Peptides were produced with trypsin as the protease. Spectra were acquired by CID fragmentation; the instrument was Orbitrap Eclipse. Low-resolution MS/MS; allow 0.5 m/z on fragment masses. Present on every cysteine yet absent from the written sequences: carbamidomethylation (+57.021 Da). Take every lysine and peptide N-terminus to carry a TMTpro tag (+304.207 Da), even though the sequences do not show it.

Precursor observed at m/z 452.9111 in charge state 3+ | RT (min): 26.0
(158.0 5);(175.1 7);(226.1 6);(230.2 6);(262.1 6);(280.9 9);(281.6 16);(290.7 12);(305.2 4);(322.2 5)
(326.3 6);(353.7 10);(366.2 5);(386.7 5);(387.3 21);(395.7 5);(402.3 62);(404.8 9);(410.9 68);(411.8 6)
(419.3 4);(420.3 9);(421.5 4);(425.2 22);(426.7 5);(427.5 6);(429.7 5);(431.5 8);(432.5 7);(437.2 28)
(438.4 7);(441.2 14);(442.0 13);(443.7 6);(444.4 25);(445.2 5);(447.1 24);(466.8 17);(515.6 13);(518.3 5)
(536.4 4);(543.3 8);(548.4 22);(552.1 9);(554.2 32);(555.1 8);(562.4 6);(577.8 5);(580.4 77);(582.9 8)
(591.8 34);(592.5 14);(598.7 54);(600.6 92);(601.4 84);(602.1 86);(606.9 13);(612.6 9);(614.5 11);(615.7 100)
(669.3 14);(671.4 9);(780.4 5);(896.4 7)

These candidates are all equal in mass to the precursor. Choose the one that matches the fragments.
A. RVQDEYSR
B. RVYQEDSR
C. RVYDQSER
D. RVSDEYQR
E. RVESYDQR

Answer: A, RVQDEYSR. The number of matched b and y ions is 11 for A, 7 for B, 5 for C, 4 for D and 5 for E.

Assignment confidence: 99%
Explained peaks: 402.3 = b4 2+, 591.8 = b7 2+, 554.2 = y4, 447.1 = precursor-H2O 3+, 425.2 = y3, 548.4 = b6 2+, 466.8 = b5 2+, 669.3 = y5, 280.9 = b2 2+, 671.4 = b3-NH3, 555.1 = y4 isotope, 543.3 = b2-NH3, 175.1 = y1, 896.4 = y7, 262.1 = y2